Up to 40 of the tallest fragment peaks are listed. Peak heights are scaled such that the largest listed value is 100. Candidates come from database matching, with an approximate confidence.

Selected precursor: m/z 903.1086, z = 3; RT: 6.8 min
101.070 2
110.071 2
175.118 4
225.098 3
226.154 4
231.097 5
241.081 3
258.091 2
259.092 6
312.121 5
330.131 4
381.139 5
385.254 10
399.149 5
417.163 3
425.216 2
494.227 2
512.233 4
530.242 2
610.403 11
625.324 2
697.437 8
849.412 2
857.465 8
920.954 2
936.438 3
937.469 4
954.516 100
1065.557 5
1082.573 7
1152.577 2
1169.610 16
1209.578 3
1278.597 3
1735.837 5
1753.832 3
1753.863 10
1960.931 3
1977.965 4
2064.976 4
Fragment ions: y1 +R (175.12); y3 +PI (385.25); y5 +PK (610.40); y6 +S (697.44); y7 +C[+57.0215] (857.47); y8 +P (954.52); y9 +Q (1082.57); y10 +S (1169.61); y16 (1753.86); y17^2 +S (920.95); y18 +H (1977.97); y19 +S (2064.98); b2 +EE (259.09); b3 +A (330.13); b4 +S (417.16); b5 +L (530.24); b12 (1209.58); b17 (1753.83); y9-NH3 (1065.56); y10-NH3 (1152.58); y16-H2O (1735.84); y18-NH3 (1960.93); b2-H2O (241.08); b3-H2O (312.12); b4-H2O (399.15); b5-H2O (512.23); b6-H2O (625.32); b8-H2O (849.41); b8-H2O^2 (425.22); b9-H2O (936.44); b13-H2O (1278.60); a2 (231.10); int(SH) (225.10); int(PK) (226.15); int(PC[+57.0215]) (258.09); imm(Q) (101.07); imm(H) (110.07)
Peptide: EEASLLSHSPGTSNQSQPC[+57.0215]SPKPIR
Chance of being right: 99%
PTMs: carbamidomethylation on C19
Share of listed intensity explained: 96%
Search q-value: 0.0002
Observed mass: 2706.304 Da

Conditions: Digestion: trypsin. The instrument was Orbitrap Fusion Lumos.